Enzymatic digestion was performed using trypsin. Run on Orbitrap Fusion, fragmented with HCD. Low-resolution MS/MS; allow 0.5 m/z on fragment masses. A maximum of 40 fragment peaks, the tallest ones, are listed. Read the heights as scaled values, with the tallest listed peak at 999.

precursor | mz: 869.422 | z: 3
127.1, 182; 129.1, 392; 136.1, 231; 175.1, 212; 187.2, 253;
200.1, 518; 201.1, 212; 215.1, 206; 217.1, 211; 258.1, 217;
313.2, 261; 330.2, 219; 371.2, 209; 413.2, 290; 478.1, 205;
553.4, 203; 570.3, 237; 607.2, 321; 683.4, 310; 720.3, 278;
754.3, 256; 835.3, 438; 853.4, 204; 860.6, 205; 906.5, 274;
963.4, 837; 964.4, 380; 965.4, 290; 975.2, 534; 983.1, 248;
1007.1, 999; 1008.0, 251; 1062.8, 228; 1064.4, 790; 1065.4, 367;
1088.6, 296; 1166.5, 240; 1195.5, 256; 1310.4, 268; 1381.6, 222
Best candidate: AQLQEIAQTK[Carbamyl]AADMTGADIEAMTR
Assignment confidence: 0.90
Molecular formula: C106H180N32O40S2
Monoisotopic mass: 2605.2476 Da
Explained intensity: 56%
Backbone bonds with an ion: 17 of 23
What each peak is:
ion	m/z
y9	963.4
y10	1064.4
b2	200.1
y7	835.3
y9 isotope	964.4
y10 isotope	1065.4
y5	607.2
b6	683.4
a4	413.2
y6	720.3
y8	906.5
y12	1310.4
b3	313.2
y11	1195.5
b7	754.3
b22++	1166.5
b5	570.3
y13	1381.6
y2-H2O	258.1
y1	175.1
y4	478.1